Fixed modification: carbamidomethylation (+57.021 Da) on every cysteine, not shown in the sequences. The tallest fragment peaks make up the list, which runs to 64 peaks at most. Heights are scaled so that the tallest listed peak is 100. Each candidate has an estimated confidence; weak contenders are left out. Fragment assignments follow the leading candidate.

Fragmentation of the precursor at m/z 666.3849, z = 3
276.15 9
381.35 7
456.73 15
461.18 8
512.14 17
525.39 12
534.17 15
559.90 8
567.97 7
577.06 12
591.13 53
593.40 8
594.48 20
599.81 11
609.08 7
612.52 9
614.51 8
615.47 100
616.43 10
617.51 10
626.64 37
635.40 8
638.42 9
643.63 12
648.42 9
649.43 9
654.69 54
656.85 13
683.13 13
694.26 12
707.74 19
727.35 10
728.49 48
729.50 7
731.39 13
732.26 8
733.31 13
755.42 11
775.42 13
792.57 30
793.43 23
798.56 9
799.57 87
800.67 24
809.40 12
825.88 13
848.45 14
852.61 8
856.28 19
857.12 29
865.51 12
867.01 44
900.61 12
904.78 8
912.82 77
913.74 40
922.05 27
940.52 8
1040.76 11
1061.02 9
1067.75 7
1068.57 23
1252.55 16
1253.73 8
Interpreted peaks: 381.35 -> y3, 615.47 -> y5, 728.49 -> y6, 799.57 -> y7, 912.82 -> y8, 456.73 -> y8^2+, 1040.76 -> y9, 594.48 -> y10^2+, 867.01 -> y15^2+, 599.81 -> b10^2+, 865.51 -> b15^2+, 922.05 -> b16^2+, 593.40 -> b5-17, 792.57 -> b7-18, 1067.75 -> b9-18, 591.13 -> b10-18^2+, 626.64 -> b11-18^2+, 683.13 -> b12-18^2+, 731.39 -> b13-18^2+, 694.26 -> b6-17 or y12^2+, 809.40 -> y14^2+ or b14^2+, 616.43 -> y5 isotope, 729.50 -> y6 isotope, 800.67 -> y7 isotope, 913.74 -> y8 isotope
Plausible peptides:
#1 QK(+8)DTETVFQLALPHLIK(+8) (firm)
Precursor error: +0.0 ppm
Protein match: Glutamate--tRNA ligase (gltX, A6QEI0)
Location: 331-347
Taxon: Staphylococcus aureus
Observed mass: 1996.133 Da
Residues the ladder does not order: Q1-K2, D3-V7, P13-H14

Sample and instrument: Sample organism: Staphylococcus aureus subsp. aureus str. Newman. The peptides come from proteins digested with trypsin. MS/MS fragmentation: CID. Fragments were measured at unit resolution, so match them within 0.5 m/z.